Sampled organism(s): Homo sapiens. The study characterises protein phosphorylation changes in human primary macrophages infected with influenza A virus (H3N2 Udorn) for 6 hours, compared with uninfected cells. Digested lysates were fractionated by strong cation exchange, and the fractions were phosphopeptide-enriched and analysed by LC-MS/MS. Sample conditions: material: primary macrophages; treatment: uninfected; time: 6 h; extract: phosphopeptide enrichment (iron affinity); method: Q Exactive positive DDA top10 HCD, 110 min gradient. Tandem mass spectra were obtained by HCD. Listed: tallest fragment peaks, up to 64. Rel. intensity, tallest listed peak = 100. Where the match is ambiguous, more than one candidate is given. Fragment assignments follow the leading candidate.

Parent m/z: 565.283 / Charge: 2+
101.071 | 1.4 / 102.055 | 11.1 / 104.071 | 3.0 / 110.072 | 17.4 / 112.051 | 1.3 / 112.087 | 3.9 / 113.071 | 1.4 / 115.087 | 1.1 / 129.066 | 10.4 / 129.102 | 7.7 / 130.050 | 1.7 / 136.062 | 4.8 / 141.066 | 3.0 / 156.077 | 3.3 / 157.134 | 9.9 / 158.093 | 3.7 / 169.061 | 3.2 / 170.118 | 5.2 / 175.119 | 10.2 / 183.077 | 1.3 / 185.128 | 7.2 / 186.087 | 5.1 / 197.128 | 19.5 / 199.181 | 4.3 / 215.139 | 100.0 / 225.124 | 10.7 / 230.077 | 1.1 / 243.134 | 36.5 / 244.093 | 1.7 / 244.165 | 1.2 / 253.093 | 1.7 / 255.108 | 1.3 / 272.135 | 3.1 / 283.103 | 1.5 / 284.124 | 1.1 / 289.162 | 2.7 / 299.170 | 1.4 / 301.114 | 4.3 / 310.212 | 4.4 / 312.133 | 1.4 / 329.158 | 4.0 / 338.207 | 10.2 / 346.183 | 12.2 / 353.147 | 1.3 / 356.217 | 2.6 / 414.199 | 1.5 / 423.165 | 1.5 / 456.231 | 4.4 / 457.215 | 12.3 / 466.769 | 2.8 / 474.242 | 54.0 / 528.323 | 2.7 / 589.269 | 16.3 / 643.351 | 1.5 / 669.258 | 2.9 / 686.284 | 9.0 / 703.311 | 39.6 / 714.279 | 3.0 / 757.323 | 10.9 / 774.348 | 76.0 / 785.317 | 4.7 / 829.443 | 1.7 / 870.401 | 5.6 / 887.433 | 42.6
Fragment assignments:
m/z 175.119: y1 +R
m/z 289.162: y2 +N
m/z 346.183: y3 +G
m/z 474.242: y4 +Q
m/z 589.269: y5 +D
m/z 703.311: y6 +N
m/z 774.348: y7 +A
m/z 887.433: y8 +L
m/z 243.134: b2 +EI
m/z 356.217: b3 +L
m/z 158.093: y1-NH3
m/z 272.135: y2-NH3
m/z 329.158: y3-NH3
m/z 456.231: y4-H2O
m/z 457.215: y4-NH3
m/z 686.284: y6-NH3
m/z 757.323: y7-NH3
m/z 870.401: y8-NH3
m/z 225.124: b2-H2O
m/z 338.207: b3-H2O
m/z 102.055: a1
m/z 215.139: a2
m/z 157.134: internal LA-CO
m/z 185.128: internal LA
m/z 186.087: internal AN
m/z 230.077: internal ND
m/z 244.093: internal DQ
m/z 299.170: internal LAN
m/z 301.114: internal AND
m/z 414.199: internal LAND
m/z 101.071: imm Q
m/z 112.087: imm R-NH3
Possible peptides:
#1 EILANDQGNR [tentative, 50%]
#2 EIIANDQGNR [tentative, 50%]
Observed mass: 1128.551 Da